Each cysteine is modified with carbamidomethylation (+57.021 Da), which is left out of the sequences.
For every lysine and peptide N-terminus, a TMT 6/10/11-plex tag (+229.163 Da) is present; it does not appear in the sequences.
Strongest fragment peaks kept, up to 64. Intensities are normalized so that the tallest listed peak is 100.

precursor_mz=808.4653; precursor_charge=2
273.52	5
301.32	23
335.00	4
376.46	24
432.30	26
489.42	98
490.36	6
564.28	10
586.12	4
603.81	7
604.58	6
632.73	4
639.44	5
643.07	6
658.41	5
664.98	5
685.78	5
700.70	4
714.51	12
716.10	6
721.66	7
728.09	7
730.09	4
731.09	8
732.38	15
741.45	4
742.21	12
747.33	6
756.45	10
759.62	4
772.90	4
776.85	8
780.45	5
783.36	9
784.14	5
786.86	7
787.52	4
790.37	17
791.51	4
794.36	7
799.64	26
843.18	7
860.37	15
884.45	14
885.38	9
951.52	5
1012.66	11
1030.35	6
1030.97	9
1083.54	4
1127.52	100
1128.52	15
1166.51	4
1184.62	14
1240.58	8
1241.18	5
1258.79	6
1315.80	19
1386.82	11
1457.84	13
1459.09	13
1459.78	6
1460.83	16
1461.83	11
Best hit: AMGPGIQQDIK
Probability: 0.99
Other contenders: none in contention
Modifications: only the fixed ones
Molecular formula: C65[13C]8H124N16[15N]2O20S
Share of listed intensity explained: 59%
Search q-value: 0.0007
Precursor neutral mass: 1614.916 Da
Order not fixed by the main ion series: P4-I6
Fragment annotation: 376.46 -> y1, 489.42 -> y2, 732.38 -> y4, 860.37 -> y5, 564.28 -> y8++, 1184.62 -> y9, 1315.80 -> y10, 658.41 -> y10++, 301.32 -> b1, 432.30 -> b2, 756.45 -> b6, 884.45 -> b7, 1012.66 -> b8, 1240.58 -> b10, 714.51 -> y4-H2O, 1127.52 -> y8 or b9, 799.64 -> prec-H2O++, 490.36 -> y2 isotope, 885.38 -> b7 isotope

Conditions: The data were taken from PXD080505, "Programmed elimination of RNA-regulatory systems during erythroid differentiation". Organisms in this study: Homo sapiens and Mus musculus. Proteolytic enzyme: trypsin. Ions fragmented via CID. MS2 resolution: low (0.5 m/z tolerance).